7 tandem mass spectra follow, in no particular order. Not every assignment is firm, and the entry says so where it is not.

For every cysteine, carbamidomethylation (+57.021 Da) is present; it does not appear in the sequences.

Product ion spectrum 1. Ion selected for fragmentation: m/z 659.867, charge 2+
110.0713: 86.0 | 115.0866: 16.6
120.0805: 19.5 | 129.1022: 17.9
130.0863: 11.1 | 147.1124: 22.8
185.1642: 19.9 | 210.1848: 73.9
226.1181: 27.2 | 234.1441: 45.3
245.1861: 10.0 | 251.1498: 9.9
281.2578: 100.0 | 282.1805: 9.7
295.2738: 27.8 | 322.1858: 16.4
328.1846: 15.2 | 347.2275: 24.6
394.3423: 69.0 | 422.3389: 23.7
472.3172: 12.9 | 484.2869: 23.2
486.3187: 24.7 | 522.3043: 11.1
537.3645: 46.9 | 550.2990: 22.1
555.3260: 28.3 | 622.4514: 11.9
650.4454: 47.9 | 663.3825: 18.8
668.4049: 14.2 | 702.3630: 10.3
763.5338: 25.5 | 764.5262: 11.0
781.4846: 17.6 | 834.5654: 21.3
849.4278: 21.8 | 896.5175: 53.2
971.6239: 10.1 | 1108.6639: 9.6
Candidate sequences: no reliable match
Measured neutral mass: 1317.719 Da

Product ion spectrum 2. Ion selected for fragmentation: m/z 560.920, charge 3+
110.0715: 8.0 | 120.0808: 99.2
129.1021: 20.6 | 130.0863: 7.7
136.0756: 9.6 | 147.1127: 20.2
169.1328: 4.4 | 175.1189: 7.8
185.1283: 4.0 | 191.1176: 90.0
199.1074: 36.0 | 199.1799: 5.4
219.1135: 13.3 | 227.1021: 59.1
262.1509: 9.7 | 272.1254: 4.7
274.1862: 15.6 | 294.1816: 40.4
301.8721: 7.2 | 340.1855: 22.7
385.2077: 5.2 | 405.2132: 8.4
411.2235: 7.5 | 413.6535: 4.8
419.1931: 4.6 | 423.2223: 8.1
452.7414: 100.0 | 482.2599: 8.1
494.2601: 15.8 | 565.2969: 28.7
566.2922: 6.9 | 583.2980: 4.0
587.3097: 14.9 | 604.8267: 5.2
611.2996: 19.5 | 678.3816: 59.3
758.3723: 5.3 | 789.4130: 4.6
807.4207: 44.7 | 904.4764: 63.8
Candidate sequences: unknown
Measured neutral mass: 1679.738 Da

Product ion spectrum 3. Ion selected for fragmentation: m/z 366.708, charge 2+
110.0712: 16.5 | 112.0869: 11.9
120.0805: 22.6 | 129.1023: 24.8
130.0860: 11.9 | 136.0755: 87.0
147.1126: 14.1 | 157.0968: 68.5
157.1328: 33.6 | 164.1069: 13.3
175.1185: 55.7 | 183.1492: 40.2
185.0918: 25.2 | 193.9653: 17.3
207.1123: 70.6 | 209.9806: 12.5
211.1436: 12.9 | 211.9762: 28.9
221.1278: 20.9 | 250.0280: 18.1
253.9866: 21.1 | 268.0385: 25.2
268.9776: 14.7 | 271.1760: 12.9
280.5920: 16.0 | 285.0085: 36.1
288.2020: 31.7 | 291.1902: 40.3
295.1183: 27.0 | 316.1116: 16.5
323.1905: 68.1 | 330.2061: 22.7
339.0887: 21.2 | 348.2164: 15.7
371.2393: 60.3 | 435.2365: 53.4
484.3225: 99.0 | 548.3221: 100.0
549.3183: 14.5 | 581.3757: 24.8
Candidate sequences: unknown
Measured neutral mass: 731.401 Da

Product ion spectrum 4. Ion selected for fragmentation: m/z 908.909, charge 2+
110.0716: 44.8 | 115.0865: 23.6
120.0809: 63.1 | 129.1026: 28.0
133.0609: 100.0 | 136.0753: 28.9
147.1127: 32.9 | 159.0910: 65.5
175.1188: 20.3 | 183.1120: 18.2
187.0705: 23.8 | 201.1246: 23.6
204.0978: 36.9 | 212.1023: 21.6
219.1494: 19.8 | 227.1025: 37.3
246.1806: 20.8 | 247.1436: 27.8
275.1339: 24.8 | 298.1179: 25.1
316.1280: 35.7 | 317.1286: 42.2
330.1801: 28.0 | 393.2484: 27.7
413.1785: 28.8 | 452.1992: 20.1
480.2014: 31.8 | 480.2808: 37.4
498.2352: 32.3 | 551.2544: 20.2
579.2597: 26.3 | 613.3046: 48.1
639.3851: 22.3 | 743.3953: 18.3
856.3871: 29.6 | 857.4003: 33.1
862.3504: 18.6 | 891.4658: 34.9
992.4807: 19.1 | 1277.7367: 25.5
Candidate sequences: no confident match
Measured neutral mass: 1815.803 Da

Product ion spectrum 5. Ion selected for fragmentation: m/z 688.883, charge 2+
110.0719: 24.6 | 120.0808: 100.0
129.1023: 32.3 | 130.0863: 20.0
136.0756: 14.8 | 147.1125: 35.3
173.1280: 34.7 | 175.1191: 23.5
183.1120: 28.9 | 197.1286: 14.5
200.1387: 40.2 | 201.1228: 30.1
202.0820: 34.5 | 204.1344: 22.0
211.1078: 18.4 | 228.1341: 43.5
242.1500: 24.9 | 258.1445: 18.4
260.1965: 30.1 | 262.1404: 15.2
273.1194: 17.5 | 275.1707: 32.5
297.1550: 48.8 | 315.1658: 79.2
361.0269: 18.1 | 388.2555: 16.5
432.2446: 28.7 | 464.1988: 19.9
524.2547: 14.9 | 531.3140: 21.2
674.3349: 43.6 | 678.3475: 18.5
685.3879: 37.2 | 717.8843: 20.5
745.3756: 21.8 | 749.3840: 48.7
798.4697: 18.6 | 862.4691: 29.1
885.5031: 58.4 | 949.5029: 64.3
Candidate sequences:
1. LSNLSIAM(ox)VGDLK, good, 90%
Formula: C59H105N15O20S | Calculated monoisotopic mass: 1375.7381 Da | Share of listed intensity explained: 62% | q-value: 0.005 | Measured neutral mass: 1375.751 Da | Order not shown by the fragments: L1-S2, G10-D11
Peak identities:
147.1125 → y1+ +K
260.1965 → y2+ +L
432.2446 → y4+ +GD
531.3140 → y5+ +V
678.3475 → y6+ +M(ox)
749.3840 → y7+ +A
862.4691 → y8+ +I
949.5029 → y9+ +S
201.1228 → b2+ +LS
315.1658 → b3+ +N
129.1023 → y1-H2O+
130.0863 → y1-NH3+
685.3879 → y7-CH4SO+
798.4697 → y8-CH4SO+
885.5031 → y9-CH4SO+
183.1120 → b2-H2O+
297.1550 → b3-H2O+
173.1280 → a2+
200.1387 → int(NL-CO)
202.0820 → int(SN)
228.1341 → int(NL)

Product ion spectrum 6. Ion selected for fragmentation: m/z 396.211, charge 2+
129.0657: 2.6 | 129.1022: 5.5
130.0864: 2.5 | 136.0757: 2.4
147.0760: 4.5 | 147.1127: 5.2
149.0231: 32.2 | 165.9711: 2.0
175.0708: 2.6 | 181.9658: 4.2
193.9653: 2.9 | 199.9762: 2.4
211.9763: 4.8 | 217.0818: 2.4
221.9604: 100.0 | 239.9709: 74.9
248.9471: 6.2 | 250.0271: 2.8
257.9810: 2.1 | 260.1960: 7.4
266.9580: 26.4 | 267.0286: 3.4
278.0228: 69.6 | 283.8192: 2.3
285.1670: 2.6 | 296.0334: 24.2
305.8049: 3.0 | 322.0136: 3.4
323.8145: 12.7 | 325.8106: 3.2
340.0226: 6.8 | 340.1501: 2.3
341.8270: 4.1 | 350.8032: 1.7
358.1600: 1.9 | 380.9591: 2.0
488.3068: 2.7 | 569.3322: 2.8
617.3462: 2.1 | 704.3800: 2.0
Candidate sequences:
1. SSELDIK, fair, 80%
Measured neutral mass: 790.407 Da
Peak identities:
147.1127 → y1+ +K
260.1960 → y2+ +I
488.3068 → y4+ +LD
617.3462 → y5+ +E
704.3800 → y6+ +S
175.0708 → b2+ +SS
129.1022 → y1-H2O+
130.0864 → y1-NH3+
147.0760 → a2+

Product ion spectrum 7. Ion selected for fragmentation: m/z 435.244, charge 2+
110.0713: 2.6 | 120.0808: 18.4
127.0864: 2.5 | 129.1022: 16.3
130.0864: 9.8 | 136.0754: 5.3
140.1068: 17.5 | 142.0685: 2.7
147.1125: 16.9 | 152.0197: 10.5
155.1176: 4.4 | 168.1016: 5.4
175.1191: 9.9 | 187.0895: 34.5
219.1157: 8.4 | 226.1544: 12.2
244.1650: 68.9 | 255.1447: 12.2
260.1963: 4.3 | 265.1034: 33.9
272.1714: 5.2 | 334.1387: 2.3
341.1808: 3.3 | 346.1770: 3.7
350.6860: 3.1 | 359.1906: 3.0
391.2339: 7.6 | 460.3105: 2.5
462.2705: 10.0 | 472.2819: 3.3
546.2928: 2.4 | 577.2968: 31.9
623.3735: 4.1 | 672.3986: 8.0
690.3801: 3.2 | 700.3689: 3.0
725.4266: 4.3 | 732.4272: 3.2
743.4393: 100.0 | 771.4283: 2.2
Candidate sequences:
1. M(ox)VYSLLK, fair, 80%
Measured neutral mass: 868.473 Da
Peak identities:
147.1125 → y1+ +K
260.1963 → y2+ +L
460.3105 → y4+ +SL
623.3735 → y5+ +Y
129.1022 → y1-H2O+
130.0864 → y1-NH3+
346.1770 → b3-CH4SO+
546.2928 → b5-CH4SO+
219.1157 → a2+
136.0754 → imm(Y)

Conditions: Cleavage enzyme: trypsin. The fragmentation method was HCD, and the measurements were made on Q Exactive.